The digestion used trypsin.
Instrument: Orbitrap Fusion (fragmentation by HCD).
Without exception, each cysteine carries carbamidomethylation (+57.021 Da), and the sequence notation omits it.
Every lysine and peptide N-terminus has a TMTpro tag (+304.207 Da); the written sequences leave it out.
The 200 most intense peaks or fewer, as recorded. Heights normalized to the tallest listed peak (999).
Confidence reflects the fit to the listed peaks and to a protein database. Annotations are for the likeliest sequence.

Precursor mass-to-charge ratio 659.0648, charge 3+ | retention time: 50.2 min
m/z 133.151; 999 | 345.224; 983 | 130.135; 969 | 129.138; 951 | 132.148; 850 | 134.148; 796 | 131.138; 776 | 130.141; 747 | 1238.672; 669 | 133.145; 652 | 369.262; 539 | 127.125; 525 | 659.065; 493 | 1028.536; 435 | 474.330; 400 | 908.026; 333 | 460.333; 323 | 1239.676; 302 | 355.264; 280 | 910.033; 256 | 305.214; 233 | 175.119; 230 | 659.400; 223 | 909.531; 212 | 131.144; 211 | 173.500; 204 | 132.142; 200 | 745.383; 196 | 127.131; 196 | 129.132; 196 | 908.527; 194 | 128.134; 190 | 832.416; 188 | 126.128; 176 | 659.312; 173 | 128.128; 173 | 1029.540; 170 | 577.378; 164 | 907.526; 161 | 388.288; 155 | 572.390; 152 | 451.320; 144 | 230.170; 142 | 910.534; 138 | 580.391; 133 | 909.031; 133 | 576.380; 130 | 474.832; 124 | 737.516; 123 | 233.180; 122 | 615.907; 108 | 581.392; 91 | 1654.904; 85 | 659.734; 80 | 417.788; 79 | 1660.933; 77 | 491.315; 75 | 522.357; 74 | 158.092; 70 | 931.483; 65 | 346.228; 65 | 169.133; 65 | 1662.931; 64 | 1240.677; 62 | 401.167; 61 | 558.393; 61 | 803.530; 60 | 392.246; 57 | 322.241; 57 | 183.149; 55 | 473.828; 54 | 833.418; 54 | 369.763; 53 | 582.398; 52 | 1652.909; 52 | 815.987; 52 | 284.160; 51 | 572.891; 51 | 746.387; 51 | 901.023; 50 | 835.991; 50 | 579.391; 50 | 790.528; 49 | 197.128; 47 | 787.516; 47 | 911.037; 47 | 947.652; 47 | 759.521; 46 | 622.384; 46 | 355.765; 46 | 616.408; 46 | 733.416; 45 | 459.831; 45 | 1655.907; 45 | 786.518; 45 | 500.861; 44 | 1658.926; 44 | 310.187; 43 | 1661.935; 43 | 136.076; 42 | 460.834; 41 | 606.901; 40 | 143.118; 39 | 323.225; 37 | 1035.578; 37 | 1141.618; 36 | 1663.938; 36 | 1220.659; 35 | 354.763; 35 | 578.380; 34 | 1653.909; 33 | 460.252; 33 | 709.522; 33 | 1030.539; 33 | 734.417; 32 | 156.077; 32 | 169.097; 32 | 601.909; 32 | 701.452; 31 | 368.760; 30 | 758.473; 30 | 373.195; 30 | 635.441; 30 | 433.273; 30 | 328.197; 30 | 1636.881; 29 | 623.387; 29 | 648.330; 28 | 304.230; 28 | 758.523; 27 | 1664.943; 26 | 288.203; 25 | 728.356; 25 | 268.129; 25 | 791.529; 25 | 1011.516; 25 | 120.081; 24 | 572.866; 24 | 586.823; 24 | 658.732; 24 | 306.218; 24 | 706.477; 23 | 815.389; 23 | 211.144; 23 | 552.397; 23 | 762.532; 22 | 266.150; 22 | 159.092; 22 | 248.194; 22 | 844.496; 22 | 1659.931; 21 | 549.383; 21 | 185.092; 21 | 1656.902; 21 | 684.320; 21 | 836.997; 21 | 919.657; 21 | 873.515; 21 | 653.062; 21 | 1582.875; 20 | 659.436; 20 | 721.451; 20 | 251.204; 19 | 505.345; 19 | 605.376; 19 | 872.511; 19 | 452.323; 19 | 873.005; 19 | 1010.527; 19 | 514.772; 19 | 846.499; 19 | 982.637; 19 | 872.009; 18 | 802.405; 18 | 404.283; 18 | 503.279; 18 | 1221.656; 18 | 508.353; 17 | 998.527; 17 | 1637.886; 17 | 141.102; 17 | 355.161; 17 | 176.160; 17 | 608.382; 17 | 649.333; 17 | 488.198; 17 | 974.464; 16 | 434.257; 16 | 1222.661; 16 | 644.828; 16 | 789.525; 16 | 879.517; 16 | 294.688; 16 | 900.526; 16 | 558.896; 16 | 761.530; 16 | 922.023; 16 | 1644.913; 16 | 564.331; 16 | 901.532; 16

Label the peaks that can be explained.
126.128: reporter; 127.125: reporter; 127.131: reporter; 128.128: reporter; 128.134: reporter; 129.132: reporter; 129.138: reporter; 130.135: reporter; 130.141: reporter; 131.138: reporter; 131.144: reporter; 132.142: reporter; 132.148: reporter; 133.145: reporter; 133.151: reporter; 134.148: reporter; 158.092: y1-NH3; 169.133: int PV-CO; 175.119: y1; 183.149: int PL-CO; 185.092: int SP; 197.128: int PV; 211.144: int PL; 266.150: int PVS-H2O; 284.160: int PVS; 288.203: y2; 305.214: intact tag; 306.218: intact tag 13C; 328.197: y3-NH3; 345.224: y3; 346.228: y3 13C; 369.262: b1²⁺; 369.763: b1²⁺ 13C; 373.195: y7²⁺; 401.167: int PSTD; 417.788: b2²⁺; 460.252: y4; 474.330: b3²⁺; 474.832: b3²⁺ 13C; 514.772: y10²⁺; 572.390: b5²⁺; 572.891: b5²⁺ 13C; 606.901: b6-H2O²⁺; 615.907: b6²⁺; 616.408: b6²⁺ 13C; 648.330: y6; 649.333: y6 13C; 653.062: parent-H2O³⁺; 659.065: parent³⁺; 659.400: parent³⁺ 13C; 659.734: parent³⁺ 13C2; 709.522: a1; 728.356: y7-NH3; 737.516: b1; 745.383: y7; 746.387: y7 13C; 758.473: b9²⁺; 815.389: y8-NH3; 815.987: b10²⁺; 832.416: y8; 833.418: y8 13C; 835.991: b11-NH3²⁺; 844.496: b11²⁺; 919.657: a3; 931.483: y9; 947.652: b3; 1010.527: y10-H2O; 1011.516: y10-NH3; 1028.536: y10; 1029.540: y10 13C; 1030.539: y10 13C2; 1141.618: y11; 1220.659: y12-H2O; 1221.656: y12-H2O 13C; 1222.661: y12-H2O 13C2; 1238.672: y12; 1239.676: y12 13C; 1240.677: y12 13C2

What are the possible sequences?
* KPLPVSPSTDGLR [0.99]

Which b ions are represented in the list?
b1, b2, b3, b5, b6, b9, b10 and b11.

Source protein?
Sorbin and SH3 domain containing 2 (Sorbs2, A0ABK0LBD9), residues 340 to 352.

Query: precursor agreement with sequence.
That is an error of -1.7 ppm, since the calculated m/z is 659.0659.

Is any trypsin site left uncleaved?
There are none.